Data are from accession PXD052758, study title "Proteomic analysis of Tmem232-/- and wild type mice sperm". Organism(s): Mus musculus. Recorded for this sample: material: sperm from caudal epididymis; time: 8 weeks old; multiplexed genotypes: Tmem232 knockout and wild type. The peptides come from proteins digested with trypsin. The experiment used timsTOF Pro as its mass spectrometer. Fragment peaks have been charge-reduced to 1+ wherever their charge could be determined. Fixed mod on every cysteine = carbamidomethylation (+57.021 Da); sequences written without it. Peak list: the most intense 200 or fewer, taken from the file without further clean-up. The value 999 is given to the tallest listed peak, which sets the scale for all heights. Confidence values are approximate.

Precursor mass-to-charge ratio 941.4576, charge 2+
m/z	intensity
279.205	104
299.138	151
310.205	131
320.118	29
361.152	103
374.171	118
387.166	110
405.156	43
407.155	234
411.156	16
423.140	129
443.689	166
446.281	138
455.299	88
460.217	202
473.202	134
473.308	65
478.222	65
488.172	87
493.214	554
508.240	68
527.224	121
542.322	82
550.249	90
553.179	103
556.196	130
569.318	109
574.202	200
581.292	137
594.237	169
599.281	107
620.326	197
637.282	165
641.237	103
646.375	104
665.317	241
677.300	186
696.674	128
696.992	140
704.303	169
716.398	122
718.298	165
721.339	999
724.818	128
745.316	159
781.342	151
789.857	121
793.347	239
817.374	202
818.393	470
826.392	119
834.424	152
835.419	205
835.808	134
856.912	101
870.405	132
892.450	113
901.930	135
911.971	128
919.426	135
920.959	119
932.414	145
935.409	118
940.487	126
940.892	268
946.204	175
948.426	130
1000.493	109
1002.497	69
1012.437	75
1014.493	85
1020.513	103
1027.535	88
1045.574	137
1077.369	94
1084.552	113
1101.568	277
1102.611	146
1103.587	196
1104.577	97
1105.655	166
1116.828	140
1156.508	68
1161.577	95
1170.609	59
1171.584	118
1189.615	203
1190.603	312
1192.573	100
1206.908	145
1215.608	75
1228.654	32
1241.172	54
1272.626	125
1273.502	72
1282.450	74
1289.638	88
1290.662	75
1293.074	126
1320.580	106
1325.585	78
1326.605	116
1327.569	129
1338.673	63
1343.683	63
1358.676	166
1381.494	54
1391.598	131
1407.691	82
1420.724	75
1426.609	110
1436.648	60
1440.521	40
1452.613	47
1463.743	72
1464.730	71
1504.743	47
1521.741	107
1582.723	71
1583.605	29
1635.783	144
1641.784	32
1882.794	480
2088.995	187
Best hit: VFDGSSTSGPLLGK[+43.0058]ACSR
Estimated probability: 0.40
Other contenders: none
Fragment annotation: y3-NH3+ at 405.156 | int FDGS at 407.155 | int LLGK[+43.0058] at 455.299 | y4+ at 493.214 | y6-NH3+ at 704.303 | y6+ at 721.339 | b8+ at 781.342 | y16++ at 818.393 | y7+ at 834.424 | b10+ at 935.409 | y9-NH3+ at 1027.535 | y10-NH3+ at 1084.552 | y10+ at 1101.568 | b12+ at 1161.577 | y11-H2O+ at 1170.609 | y11-NH3+ at 1171.584 | y12-NH3+ at 1272.626 | y12+ at 1289.638 | y13-H2O+ at 1358.676 | y14+ at 1463.743 | y16+ at 1635.783